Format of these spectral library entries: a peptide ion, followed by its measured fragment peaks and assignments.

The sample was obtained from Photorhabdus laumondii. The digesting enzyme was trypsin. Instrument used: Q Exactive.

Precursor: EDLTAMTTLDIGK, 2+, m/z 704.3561
```
(102.056,9) "a1+",
(104.053,7) "immonium M",
(110.072,6),
(120.081,7),
(129.102,15) "y1-H2O+",
(130.087,5) "y1-NH3+",
(136.076,8),
(141.102,8),
(145.097,6) "int. TA-CO",
(147.113,12) "y1+",
(155.082,8) "int. TA-H2O",
(169.097,8),
(173.092,12) "int. TA",
(181.061,5),
(186.124,8) "y2-H2O+",
(187.144,21) "int. LT-CO",
(197.129,9) "int. LT-H2O",
(199.072,13),
(199.181,8),
(201.124,19) "int. DL-CO",
(204.135,46) "y2+",
(215.139,17) "int. LT",
(217.082,15) "a2+",
(227.067,32) "b2-H2O+",
(229.118,8) "int. DL",
(245.077,100) "b2+",
(268.166,7),
(294.146,8),
(312.156,20),
(317.219,37) "y3+",
(330.166,17) "a3+",
(340.151,18) "b3-H2O+",
(358.161,25) "b3+",
(383.192,6),
(395.193,6),
(399.150,9),
(405.179,7) "int. TAMT",
(413.203,9),
(423.188,54),
(431.215,17) "a4+",
(432.247,30) "y4+",
(441.198,43) "b4-H2O+",
(459.209,11) "b4+",
(466.231,8),
(484.240,5),
(494.225,24),
(512.236,20) "b5-H2O+",
(530.249,8) "b5+",
(545.330,16) "y5+",
(562.253,13),
(633.292,12),
(643.272,5) "b6-H2O+",
(646.377,28) "y6+",
(714.379,6),
(734.338,7),
(747.425,65) "y7+",
(860.454,7) "y8-H2O+",
(878.466,83) "y8+",
(931.494,6) "y9-H2O+",
(949.503,82) "y9+",
(1032.542,6) "y10-H2O+",
(1050.550,64) "y10+",
(1163.631,10) "y11+",
(1182.533,7)
```
Conf.: 99%

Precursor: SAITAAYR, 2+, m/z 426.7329
```
(60.045,4) "a1+",
(69.071,1),
(70.066,8),
(72.082,7),
(74.061,3) "immonium T",
(84.045,2),
(84.081,3),
(86.097,100) "immonium L/I",
(87.056,1),
(110.072,4),
(117.066,1),
(120.081,2),
(129.102,5),
(130.086,1),
(131.082,27) "a2+",
(136.076,13) "immonium Y",
(142.123,1),
(143.118,2),
(147.113,3),
(155.082,1) "int. TA-H2O",
(157.134,3) "int. AI-CO",
(158.093,1) "y1-NH3+",
(159.077,22) "b2+",
(173.092,1) "int. TA",
(175.119,8) "y1+",
(185.129,1) "int. AI",
(187.144,6) "int. IT-CO",
(197.129,2) "int. IT-H2O",
(215.139,7) "int. IT",
(227.140,2),
(244.130,2) "int. TAA",
(268.166,1),
(272.161,5) "b3+",
(313.155,1),
(321.156,3) "y2-NH3+",
(338.184,2) "y2+",
(338.695,2) "y6-H2O++",
(355.200,2) "b4-H2O+",
(367.137,1),
(373.210,2) "b4+",
(374.213,2) "y7-H2O++",
(392.192,1) "y3-NH3+",
(409.220,8) "y3+",
(480.257,23) "y4+",
(537.271,2),
(543.314,2),
(544.319,3),
(563.294,1) "y5-H2O+",
(564.280,1) "y5-NH3+",
(579.290,2),
(581.305,54) "y5+",
(591.292,1),
(676.374,1) "y6-H2O+",
(694.388,16) "y6+"
```
Conf.: 99%